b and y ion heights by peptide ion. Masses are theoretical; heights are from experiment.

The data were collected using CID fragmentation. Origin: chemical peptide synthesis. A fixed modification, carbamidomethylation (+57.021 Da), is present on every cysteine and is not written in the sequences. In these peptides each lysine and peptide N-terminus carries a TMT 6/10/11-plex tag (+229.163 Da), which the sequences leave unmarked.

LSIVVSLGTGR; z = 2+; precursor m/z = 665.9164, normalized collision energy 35
```text
peak_mz=232.140 | h=0.020 | assignment=y2
peak_mz=333.188 | h=0.020 | assignment=y3
peak_mz=343.254 | h=0.390 | assignment=b1
peak_mz=345.201 | h=0.030 | assignment=y7(2+)
peak_mz=390.210 | h=0.080 | assignment=y4
peak_mz=394.735 | h=0.020 | assignment=y8(2+)
peak_mz=430.286 | h=0.560 | assignment=b2
peak_mz=451.277 | h=0.020 | assignment=y9(2+)
peak_mz=494.793 | h=0.010 | assignment=y10(2+)
peak_mz=503.294 | h=0.090 | assignment=y5
peak_mz=543.370 | h=0.680 | assignment=b3
peak_mz=590.326 | h=0.300 | assignment=y6
peak_mz=642.439 | h=0.760 | assignment=b4
peak_mz=689.394 | h=0.420 | assignment=y7
peak_mz=741.507 | h=0.460 | assignment=b5
peak_mz=788.462 | h=1.000 | assignment=y8
peak_mz=828.539 | h=0.280 | assignment=b6
peak_mz=901.547 | h=0.370 | assignment=y9
peak_mz=941.623 | h=0.170 | assignment=b7
peak_mz=988.579 | h=0.870 | assignment=y10
peak_mz=998.645 | h=0.150 | assignment=b8
peak_mz=1099.692 | h=0.080 | assignment=b9
peak_mz=1156.714 | h=0.120 | assignment=b10
```

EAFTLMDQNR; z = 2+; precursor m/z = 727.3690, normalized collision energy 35
```text
peak_mz=289.162 | h=0.020 | assignment=y2
peak_mz=332.148 | h=0.010 | assignment=y5(2+)
peak_mz=359.213 | h=0.200 | assignment=b1
peak_mz=417.220 | h=0.740 | assignment=y3
peak_mz=430.250 | h=0.180 | assignment=b2
peak_mz=532.247 | h=0.050 | assignment=y4
peak_mz=577.318 | h=0.200 | assignment=b3
peak_mz=663.288 | h=0.100 | assignment=y5
peak_mz=678.366 | h=0.220 | assignment=b4
peak_mz=776.372 | h=0.100 | assignment=y6
peak_mz=791.450 | h=0.280 | assignment=b5
peak_mz=877.420 | h=0.180 | assignment=y7
peak_mz=922.491 | h=0.210 | assignment=b6
peak_mz=1024.488 | h=0.180 | assignment=y8
peak_mz=1037.517 | h=1.000 | assignment=b7
peak_mz=1095.525 | h=0.270 | assignment=y9
peak_mz=1165.576 | h=0.060 | assignment=b8
peak_mz=1279.619 | h=0.070 | assignment=b9
```

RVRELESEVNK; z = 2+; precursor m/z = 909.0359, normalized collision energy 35
```text
peak_mz=376.276 | h=0.260 | assignment=y1
peak_mz=386.271 | h=0.130 | assignment=b1
peak_mz=485.340 | h=0.030 | assignment=b2
peak_mz=490.319 | h=0.150 | assignment=y2
peak_mz=506.809 | h=0.040 | assignment=b6(2+)
peak_mz=524.298 | h=0.010 | assignment=y7(2+)
peak_mz=550.325 | h=0.020 | assignment=b7(2+)
peak_mz=588.819 | h=0.030 | assignment=y8(2+)
peak_mz=589.387 | h=0.430 | assignment=y3
peak_mz=614.846 | h=0.050 | assignment=b8(2+)
peak_mz=641.441 | h=0.370 | assignment=b3
peak_mz=664.380 | h=0.060 | assignment=b9(2+)
peak_mz=666.870 | h=0.030 | assignment=y9(2+)
peak_mz=716.404 | h=0.060 | assignment=y10(2+)
peak_mz=718.430 | h=0.110 | assignment=y4
peak_mz=721.402 | h=0.680 | assignment=b10(2+)
peak_mz=770.483 | h=0.100 | assignment=b4
peak_mz=805.462 | h=1.000 | assignment=y5
peak_mz=883.568 | h=0.340 | assignment=b5
peak_mz=934.504 | h=0.080 | assignment=y6
peak_mz=1012.610 | h=0.530 | assignment=b6
peak_mz=1047.588 | h=0.370 | assignment=y7
peak_mz=1099.642 | h=0.050 | assignment=b7
peak_mz=1176.631 | h=0.230 | assignment=y8
peak_mz=1228.685 | h=0.180 | assignment=b8
peak_mz=1327.753 | h=0.070 | assignment=b9
peak_mz=1332.732 | h=0.070 | assignment=y9
peak_mz=1431.800 | h=0.140 | assignment=y10
peak_mz=1441.796 | h=0.240 | assignment=b10
```

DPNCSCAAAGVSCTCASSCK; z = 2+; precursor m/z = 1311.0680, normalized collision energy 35
```text
peak_mz=376.276 | h=0.070 | assignment=y1
peak_mz=536.306 | h=0.080 | assignment=y2
peak_mz=556.293 | h=0.050 | assignment=b3
peak_mz=623.338 | h=0.140 | assignment=y3
peak_mz=694.812 | h=0.020 | assignment=y10(2+)
peak_mz=710.370 | h=0.200 | assignment=y4
peak_mz=716.323 | h=0.080 | assignment=b4
peak_mz=723.323 | h=0.010 | assignment=y11(2+)
peak_mz=758.841 | h=0.010 | assignment=y12(2+)
peak_mz=781.408 | h=0.110 | assignment=y5
peak_mz=794.360 | h=0.020 | assignment=y13(2+)
peak_mz=803.356 | h=0.070 | assignment=b5
peak_mz=829.879 | h=0.020 | assignment=y14(2+)
peak_mz=909.894 | h=0.050 | assignment=y15(2+)
peak_mz=941.438 | h=0.170 | assignment=y6
peak_mz=953.410 | h=0.040 | assignment=y16(2+)
peak_mz=963.386 | h=0.170 | assignment=b6
peak_mz=1033.425 | h=0.080 | assignment=y17(2+)
peak_mz=1034.423 | h=0.310 | assignment=b7
peak_mz=1042.486 | h=0.170 | assignment=y7
peak_mz=1090.447 | h=0.030 | assignment=y18(2+)
peak_mz=1105.460 | h=0.480 | assignment=b8
peak_mz=1138.973 | h=0.300 | assignment=y19(2+)
peak_mz=1176.498 | h=0.530 | assignment=b9
peak_mz=1202.516 | h=0.310 | assignment=y8
peak_mz=1233.519 | h=0.350 | assignment=b10
peak_mz=1289.549 | h=1.000 | assignment=y9
peak_mz=1332.587 | h=0.370 | assignment=b11
peak_mz=1388.617 | h=0.120 | assignment=y10
peak_mz=1419.619 | h=0.110 | assignment=b12
peak_mz=1445.638 | h=0.660 | assignment=y11
peak_mz=1516.676 | h=0.520 | assignment=y12
peak_mz=1579.650 | h=0.060 | assignment=b13
peak_mz=1587.713 | h=0.260 | assignment=y13
peak_mz=1658.750 | h=0.150 | assignment=y14
peak_mz=1680.698 | h=0.020 | assignment=b14
peak_mz=1818.780 | h=0.080 | assignment=y15
peak_mz=1840.728 | h=0.020 | assignment=b15
peak_mz=1905.812 | h=0.070 | assignment=y16
peak_mz=1911.766 | h=0.070 | assignment=b16
peak_mz=1998.797 | h=0.050 | assignment=b17
```